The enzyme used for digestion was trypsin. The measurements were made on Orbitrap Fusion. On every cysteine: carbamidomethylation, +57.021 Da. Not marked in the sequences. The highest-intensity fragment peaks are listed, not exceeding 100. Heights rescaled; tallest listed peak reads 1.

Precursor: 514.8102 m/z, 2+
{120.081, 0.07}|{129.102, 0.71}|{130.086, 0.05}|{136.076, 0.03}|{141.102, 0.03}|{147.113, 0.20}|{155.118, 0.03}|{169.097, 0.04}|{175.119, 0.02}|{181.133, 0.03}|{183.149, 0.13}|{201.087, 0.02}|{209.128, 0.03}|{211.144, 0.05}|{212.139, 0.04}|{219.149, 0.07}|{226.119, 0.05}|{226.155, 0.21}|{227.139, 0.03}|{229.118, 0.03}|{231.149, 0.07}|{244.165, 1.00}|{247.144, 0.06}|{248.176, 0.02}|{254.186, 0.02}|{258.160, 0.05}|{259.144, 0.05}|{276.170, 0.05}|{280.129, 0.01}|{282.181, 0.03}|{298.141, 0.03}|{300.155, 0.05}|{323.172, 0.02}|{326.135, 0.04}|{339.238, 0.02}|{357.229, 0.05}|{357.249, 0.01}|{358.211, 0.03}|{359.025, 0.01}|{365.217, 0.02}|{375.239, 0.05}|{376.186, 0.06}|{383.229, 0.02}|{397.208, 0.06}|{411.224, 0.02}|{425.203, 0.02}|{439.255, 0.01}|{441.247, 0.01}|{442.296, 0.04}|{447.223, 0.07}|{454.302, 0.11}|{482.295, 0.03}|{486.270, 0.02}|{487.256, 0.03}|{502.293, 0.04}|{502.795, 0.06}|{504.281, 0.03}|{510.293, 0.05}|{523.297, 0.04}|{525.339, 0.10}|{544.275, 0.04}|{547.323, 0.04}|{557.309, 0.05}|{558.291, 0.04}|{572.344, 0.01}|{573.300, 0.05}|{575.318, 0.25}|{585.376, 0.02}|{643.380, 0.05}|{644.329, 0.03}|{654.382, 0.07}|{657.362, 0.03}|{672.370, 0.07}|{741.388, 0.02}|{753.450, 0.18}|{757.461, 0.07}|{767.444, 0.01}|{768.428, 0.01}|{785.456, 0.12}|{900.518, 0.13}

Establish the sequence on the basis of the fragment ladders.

The 2+ precursor at m/z 514.8102 corresponds to a neutral mass of 1027.606 Da.

Reading from the C-terminal end, the y series starts at water plus a proton (19.018):
y1 147.113: +128.095 = K
y2 244.165: +97.052 = P
y3 357.249: +113.084 = L/I
y4 454.302: +97.053 = P
y5 525.339: +71.037 = A
y6 654.382: +129.043 = E
y7 753.450: +99.068 = V
y8 900.518: +147.068 = F
Last y ion to whole peptide (MH+): 128.10 = K

The b series goes from the N-terminus, and its starting value is a proton (1.007):
b2 276.170: +275.163 = a gap that fits F + K (order open)
b3 375.239: +99.069 = V
b4 504.281: +129.042 = E
b5 575.318: +71.037 = A
b6 672.370: +97.052 = P
b7 785.456: +113.086 = L/I
The last b ion falls 225.15 short of MH+ minus water, which corresponds to a gap that fits K + P (order open)

Answer: the peptide is KFVEAPIPK, with calculated mass 1027.607 Da. Note that the steps do not separate L from I.

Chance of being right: 0.99
Annotated peaks: 147.113 -> y1; 244.165 -> y2; 357.249 -> y3; 454.302 -> y4; 525.339 -> y5; 654.382 -> y6; 753.450 -> y7; 900.518 -> y8; 276.170 -> b2; 375.239 -> b3; 504.281 -> b4; 575.318 -> b5; 672.370 -> b6; 785.456 -> b7; 129.102 -> y1-18; 130.086 -> y1-17; 226.155 -> y2-18; 227.139 -> y2-17; 339.238 -> y3-18; 258.160 -> b2-18; 259.144 -> b2-17; 357.229 -> b3-18; 358.211 -> b3-17; 486.270 -> b4-18; 487.256 -> b4-17; 557.309 -> b5-18; 558.291 -> b5-17; 767.444 -> b7-18; 768.428 -> b7-17; 248.176 -> a2; 547.323 -> a5; 757.461 -> a7; 141.102 -> int AP-28; 169.097 -> int AP; 183.149 -> int PI-28; 201.087 -> int EA; 211.144 -> int PI; 219.149 -> int FV-28; 229.118 -> int VE; 247.144 -> int FV; 280.129 -> int EAP-18; 282.181 -> int API; 298.141 -> int EAP; 300.155 -> int VEA; 376.186 -> int FVE; 397.208 -> int VEAP; 411.224 -> int EAPI; 447.223 -> int FVEA; 120.081 -> imm(F)